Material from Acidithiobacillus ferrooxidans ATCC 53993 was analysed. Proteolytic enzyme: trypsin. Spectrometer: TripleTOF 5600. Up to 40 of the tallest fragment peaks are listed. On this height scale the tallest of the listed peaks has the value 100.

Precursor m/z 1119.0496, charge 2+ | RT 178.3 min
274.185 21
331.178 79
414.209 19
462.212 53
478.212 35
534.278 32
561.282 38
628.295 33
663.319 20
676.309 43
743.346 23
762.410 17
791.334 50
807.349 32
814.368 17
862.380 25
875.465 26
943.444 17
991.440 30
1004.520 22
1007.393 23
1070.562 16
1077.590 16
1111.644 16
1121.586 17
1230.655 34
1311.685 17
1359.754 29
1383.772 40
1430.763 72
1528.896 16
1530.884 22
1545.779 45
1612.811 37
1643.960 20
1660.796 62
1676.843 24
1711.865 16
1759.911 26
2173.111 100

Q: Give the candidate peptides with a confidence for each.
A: [+144.1021]-ADM[+15.9949]VDDAELLELVEMEVR - 99%

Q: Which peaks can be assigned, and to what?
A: {"274.185": "y2", "331.178": "b2", "414.209": "b3-CH4SO", "478.212": "b3", "534.278": "y4", "663.319": "y5", "807.349": "b6", "814.368": "b7-CH4SO", "875.465": "y7", "1004.520": "y8", "1007.393": "b8", "1230.655": "y10", "1430.763": "y12", "1545.779": "y13", "1660.796": "y14", "1759.911": "y15"}

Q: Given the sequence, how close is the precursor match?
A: Calculated m/z: 1119.0435; error: +5.4 ppm.

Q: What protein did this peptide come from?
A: Elongation factor Tu (tuf, A0A179BLI9), residues 138 to 155.

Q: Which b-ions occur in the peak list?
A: b2, b3, b6 and b8.